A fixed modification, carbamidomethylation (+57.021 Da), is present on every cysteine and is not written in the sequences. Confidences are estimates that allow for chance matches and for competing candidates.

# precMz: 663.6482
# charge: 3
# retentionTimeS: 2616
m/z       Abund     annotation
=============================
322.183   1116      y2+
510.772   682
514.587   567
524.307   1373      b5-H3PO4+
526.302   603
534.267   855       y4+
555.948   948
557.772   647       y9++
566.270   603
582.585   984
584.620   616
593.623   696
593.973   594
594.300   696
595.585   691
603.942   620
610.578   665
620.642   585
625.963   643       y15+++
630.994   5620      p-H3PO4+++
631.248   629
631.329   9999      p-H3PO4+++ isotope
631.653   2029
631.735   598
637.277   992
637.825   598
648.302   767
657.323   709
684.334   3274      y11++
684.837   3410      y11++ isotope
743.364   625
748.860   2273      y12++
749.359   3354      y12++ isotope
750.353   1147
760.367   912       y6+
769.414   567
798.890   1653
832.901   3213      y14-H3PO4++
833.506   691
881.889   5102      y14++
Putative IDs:
1. LIS(ph)VEPRPEQPEPDFR - fairly confident
Chemical formula: C85H134N23O30P
Precursor error: -8.9 ppm
Cleavages seen: 8 of 15
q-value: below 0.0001
Organism: Homo sapiens
Neutral mass: 1987.923 Da
Order not fixed by the main ion series: S3-V4, P6-R7, P8-Q10, P11-E12, P13-D14, F15-R16

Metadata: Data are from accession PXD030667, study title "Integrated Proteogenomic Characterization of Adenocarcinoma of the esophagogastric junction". Biological source: Homo sapiens. The protease here was trypsin. The instrument in this experiment was autoflex.